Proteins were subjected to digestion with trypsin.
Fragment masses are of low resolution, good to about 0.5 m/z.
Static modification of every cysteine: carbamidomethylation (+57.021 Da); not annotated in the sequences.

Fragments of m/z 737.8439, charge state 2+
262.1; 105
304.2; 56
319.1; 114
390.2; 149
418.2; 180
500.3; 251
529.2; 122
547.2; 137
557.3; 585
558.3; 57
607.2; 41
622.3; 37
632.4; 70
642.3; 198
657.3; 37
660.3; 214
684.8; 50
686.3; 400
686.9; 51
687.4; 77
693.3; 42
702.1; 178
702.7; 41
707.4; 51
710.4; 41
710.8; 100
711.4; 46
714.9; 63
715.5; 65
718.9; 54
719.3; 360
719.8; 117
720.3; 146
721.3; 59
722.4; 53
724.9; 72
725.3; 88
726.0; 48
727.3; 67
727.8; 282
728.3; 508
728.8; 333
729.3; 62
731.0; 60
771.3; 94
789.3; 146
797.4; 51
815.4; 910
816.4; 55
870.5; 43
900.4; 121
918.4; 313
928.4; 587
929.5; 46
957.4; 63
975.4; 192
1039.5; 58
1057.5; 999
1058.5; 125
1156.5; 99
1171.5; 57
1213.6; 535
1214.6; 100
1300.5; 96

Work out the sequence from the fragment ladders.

Precursor m/z 737.8439, charge 2+, neutral mass 1473.673 Da.

The y ladder begins at 19.018 (water plus a proton) and is read from the C-terminus:
y2 304.2: +285.2 = a gap consistent with E + R, or V + W
y4 500.3: +196.1 = a gap consistent with P + V
y5 557.3: +57.0 = G
y6 686.3: +129.0 = E
y7 815.4: +129.1 = E
y8 928.4: +113.0 = L/I
y9 1057.5: +129.1 = E
y10 1156.5: +99.0 = V
y11 1213.6: +57.1 = G
Last y ion to whole peptide (MH+): 261.1 = a gap consistent with C(+57.02) + T, or F + N, or M(+15.99) + N

The b series is read from the N-terminus and starts from a proton (1.007):
b2 262.1: +261.1 = a gap consistent with C(+57.02) + T, or F + N, or M(+15.99) + N
b3 319.1: +57.0 = G
b4 418.2: +99.1 = V
b5 547.2: +129.0 = E
b6 660.3: +113.1 = L/I
b7 789.3: +129.0 = E
b8 918.4: +129.1 = E
b9 975.4: +57.0 = G
b11 1171.5: +196.1 = a gap consistent with P + V
b12 1300.5: +129.0 = E
From the last b ion to the whole peptide (MH+, less water): 156.2 = R

That gives <261.1>GVELEEG<196.1>ER; these steps do not settle the rest. L = Leu or Ile.

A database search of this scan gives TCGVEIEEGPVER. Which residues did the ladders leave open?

TC(+57.02) weighs 261.078, for the gap of 261.1.
PV weighs 196.121, for the gap of 196.1.
Total: 1473.677 Da calculated, 1473.673 Da from the precursor.

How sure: 99%
Assigned peaks:
262.1  b2+
304.2  y2+
319.1  b3+
390.2  a4+
418.2  b4+
500.3  y4+
529.2  b5-H2O+ or y9++
547.2  b5+
557.3  y5+
558.3  y5+ 13C
607.2  y11++
642.3  b6-H2O+
660.3  b6+
686.3  y6+
728.8  prec-H2O++
771.3  b7-H2O+
789.3  b7+
797.4  y7-H2O+
815.4  y7+
816.4  y7+ 13C
900.4  b8-H2O+
918.4  b8+
928.4  y8+
929.5  y8+ 13C
957.4  b9-H2O+
975.4  b9+
1039.5  y9-H2O+
1057.5  y9+
1058.5  y9+ 13C
1156.5  y10+
1171.5  b11+
1213.6  y11+
1214.6  y11+ 13C
1300.5  b12+